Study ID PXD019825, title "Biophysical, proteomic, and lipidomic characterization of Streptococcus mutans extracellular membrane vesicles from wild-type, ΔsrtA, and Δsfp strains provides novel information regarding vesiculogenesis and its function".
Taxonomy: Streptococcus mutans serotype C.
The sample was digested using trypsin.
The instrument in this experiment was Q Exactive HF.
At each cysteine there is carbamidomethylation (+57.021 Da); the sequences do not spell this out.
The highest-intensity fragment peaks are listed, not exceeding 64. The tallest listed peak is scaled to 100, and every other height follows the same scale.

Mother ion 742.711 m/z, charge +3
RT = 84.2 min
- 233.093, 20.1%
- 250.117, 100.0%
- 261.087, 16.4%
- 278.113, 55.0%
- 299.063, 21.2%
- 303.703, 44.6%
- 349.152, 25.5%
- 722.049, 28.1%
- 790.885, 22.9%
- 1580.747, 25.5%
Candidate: NYAAILPTHEEGWLLANGEK, toss-up, 60%; alternatively another sequence or form, toss-up, 40%
Peak labels:
250.117,a2
261.087,b2-NH3
278.113,b2
349.152,b3
790.885,y14 2+
1580.747,y14